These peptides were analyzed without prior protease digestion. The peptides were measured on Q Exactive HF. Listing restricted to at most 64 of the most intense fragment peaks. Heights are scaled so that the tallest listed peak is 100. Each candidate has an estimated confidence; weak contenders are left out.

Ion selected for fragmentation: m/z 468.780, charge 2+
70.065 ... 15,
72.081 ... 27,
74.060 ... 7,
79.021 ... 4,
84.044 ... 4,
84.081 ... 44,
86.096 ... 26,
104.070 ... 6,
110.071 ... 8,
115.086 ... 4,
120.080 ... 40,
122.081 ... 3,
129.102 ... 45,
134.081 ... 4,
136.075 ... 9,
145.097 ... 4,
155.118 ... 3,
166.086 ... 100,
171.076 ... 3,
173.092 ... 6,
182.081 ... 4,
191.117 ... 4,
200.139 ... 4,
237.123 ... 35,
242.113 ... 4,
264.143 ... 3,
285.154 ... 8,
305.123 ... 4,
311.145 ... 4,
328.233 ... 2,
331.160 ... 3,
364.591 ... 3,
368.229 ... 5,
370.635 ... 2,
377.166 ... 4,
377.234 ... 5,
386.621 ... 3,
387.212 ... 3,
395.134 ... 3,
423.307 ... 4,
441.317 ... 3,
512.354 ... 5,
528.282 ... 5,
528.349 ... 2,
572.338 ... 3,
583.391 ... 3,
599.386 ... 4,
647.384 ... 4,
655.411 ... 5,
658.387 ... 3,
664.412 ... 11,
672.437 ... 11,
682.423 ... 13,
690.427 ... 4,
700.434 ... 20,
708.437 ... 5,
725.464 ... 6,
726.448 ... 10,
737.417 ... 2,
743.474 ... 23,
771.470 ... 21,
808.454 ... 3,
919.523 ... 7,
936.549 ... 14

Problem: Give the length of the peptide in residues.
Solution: Number of residues: 9.

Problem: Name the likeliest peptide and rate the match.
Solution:
1. KAKISTAAF [98%]

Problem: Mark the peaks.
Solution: T immonium = 74.060, K-NH3 immonium = 84.081, L/I immonium = 86.096, F immonium = 120.080, int TA-CO = 145.097, y1 = 166.086, int TA = 173.092, b2 = 200.139, y2 = 237.123, b3 = 328.233, int STAA = 331.160, b8-H2O++ = 377.234, b4-H2O = 423.307, b4 = 441.317, b5 = 528.349, a7 = 672.437, b7-H2O = 682.423, b7 = 700.434, y7 = 737.417, a8 = 743.474, b8 = 771.470, y8 = 808.454, prec = 936.549

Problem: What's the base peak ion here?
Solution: m/z 166.086: y1, the last residue (F), charge 1+.